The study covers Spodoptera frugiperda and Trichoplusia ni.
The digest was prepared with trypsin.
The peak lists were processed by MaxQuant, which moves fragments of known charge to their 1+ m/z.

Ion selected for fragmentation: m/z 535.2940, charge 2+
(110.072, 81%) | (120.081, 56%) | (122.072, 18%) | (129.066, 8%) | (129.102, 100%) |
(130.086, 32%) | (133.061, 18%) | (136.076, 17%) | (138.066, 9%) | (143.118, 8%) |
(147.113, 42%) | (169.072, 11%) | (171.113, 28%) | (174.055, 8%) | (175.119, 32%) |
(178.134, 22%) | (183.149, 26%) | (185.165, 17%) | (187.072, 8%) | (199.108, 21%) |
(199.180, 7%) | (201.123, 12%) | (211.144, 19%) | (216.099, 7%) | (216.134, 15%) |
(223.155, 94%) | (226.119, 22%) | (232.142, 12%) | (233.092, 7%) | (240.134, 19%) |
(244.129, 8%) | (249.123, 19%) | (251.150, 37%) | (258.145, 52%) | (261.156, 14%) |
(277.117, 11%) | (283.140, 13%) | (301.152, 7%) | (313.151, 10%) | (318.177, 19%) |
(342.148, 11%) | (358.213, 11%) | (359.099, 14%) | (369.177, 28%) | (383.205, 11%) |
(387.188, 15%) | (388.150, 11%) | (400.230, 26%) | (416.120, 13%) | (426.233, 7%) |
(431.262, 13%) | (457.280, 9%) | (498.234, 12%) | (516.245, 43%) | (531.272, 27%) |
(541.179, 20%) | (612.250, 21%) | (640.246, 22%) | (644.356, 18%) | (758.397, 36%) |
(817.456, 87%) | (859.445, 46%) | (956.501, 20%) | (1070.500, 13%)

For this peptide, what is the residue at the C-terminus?
Arginine (R)

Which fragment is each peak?
* 175.119 = y1 +R
* 400.230 = y3 +PQ
* 531.272 = y4 +M
* 644.356 = y5 +I
* 758.397 = y6 +N
* 859.445 = y7 +T
* 956.501 = y8 +P
* 211.144 = b2 +LP
* 426.233 = b4 +TN
* 383.205 = y3-NH3
* 183.149 = a2

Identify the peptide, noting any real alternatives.
LPTNIMPQR
Reliability: confident

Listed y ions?
y1, y3, y4, y5, y6, y7 and y8.

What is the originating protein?
THO complex subunit 2 (LOC118263305, A0A9R0CW04, Spodoptera frugiperda), residues 369 to 377; number of other genes with the same peptide: 1.

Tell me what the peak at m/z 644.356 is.
m/z 644.356 represents y5, namely the last 5 residues (IMPQR), charge 1+.